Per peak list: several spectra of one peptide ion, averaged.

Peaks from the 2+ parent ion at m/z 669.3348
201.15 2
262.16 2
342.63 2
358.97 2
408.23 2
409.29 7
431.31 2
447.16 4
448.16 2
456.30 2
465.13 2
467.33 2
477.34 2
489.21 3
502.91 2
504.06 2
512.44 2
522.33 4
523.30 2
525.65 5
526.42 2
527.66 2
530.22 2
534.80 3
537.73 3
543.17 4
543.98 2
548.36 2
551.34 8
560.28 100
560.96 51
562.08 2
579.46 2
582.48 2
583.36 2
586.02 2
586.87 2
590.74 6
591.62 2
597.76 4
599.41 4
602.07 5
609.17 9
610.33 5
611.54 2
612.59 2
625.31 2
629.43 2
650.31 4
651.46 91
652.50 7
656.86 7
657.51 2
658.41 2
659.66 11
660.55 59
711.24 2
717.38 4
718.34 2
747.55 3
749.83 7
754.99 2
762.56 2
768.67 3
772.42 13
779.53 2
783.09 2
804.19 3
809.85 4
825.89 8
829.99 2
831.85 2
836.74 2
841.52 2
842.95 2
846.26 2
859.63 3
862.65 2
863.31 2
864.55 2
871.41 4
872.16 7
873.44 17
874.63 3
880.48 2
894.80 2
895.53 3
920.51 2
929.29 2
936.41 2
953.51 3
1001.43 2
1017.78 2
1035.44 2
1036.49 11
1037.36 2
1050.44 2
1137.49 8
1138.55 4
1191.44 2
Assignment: LSTYTYSIFDK - 99%
Elemental formula: C63H92N12O20; Monoisotopic mass: 1336.6551 Da; Cleavages seen: 8 of 10; Taxon: Plasmodium falciparum; Order not shown by the fragments: L1-S2, D10-K11
Fragment matches:
| m/z | ion |
|---|---|
| 201.15 | b2 |
| 262.16 | y2 |
| 409.29 | y3 |
| 447.16 | b4-H2O |
| 448.16 | b4-H2O M+1 |
| 522.33 | y4 |
| 523.30 | y4 M+1 |
| 548.36 | b5-H2O |
| 560.28 | y9-H2O²⁺ |
| 609.17 | y5 |
| 610.33 | y5 M+1 |
| 660.55 | p-H2O²⁺ |
| 772.42 | y6 |
| 873.44 | y7 |
| 874.63 | y7 M+1 |
| 1036.49 | y8 |
| 1037.36 | y8 M+1 |
| 1137.49 | y9 |
| 1138.55 | y9 M+1 |

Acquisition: Organism of origin: Plasmodium falciparum. Dissociation method: CID. Low-resolution MS/MS; allow 0.5 m/z on fragment masses.